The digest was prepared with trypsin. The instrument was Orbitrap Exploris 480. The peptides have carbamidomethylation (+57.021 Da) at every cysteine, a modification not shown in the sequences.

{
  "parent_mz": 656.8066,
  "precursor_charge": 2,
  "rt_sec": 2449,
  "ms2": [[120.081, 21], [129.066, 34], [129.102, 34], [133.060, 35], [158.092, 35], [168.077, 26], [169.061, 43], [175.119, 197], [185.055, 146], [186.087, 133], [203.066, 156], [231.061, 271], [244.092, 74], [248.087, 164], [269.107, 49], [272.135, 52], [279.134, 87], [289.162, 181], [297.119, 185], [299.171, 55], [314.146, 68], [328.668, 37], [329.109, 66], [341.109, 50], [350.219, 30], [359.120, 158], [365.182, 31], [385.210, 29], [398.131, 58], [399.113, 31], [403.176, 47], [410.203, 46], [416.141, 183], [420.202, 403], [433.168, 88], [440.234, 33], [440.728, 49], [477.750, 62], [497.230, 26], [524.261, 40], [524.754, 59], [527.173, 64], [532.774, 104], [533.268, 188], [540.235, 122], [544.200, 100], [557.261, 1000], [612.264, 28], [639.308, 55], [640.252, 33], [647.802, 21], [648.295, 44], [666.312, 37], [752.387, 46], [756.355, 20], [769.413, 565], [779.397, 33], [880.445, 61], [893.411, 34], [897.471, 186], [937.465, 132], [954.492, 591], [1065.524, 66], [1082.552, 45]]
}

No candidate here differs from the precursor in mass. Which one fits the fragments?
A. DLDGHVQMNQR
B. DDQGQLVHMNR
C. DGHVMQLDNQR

It's B: DDQGQLVHMNR. Number of matched b and y ions: 1 for A, 17 for B and 1 for C.

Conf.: 0.99
Explained peaks: 158.092 (y(1)-NH3+), 175.119 (y(1)+), 186.087 (internal QG), 203.066 (a(2)+), 231.061 (b(2)+), 244.092 (internal DQ), 269.107 (internal HM), 272.135 (y(2)-NH3+), 289.162 (y(2)+), 299.171 (internal GQL), 314.146 (internal QGQ), 328.668 (y(5)++), 341.109 (b(3)-H2O+), 350.219 (internal LVH), 359.120 (b(3)+), 385.210 (y(6)++), 398.131 (b(4)-H2O+), 399.113 (b(4)-NH3+), 403.176 (y(3)-NH3+), 416.141 (b(4)+), 420.202 (y(3)+), 440.728 (y(7)-NH3++), 477.750 (y(8)++), 527.173 (b(5)-NH3+), 533.268 (y(9)-NH3++), 540.235 (y(4)-NH3+), 544.200 (b(5)+), 557.261 (y(4)+), 639.308 (y(5)-NH3+), 640.252 (b(6)-NH3+), 647.802 (parent-H2O++), 648.295 (parent-NH3++), 752.387 (y(6)-NH3+), 756.355 (b(7)+), 769.413 (y(6)+), 880.445 (y(7)-NH3+), 893.411 (b(8)+), 897.471 (y(7)+), 937.465 (y(8)-NH3+), 954.492 (y(8)+), 1065.524 (y(9)-NH3+), 1082.552 (y(9)+)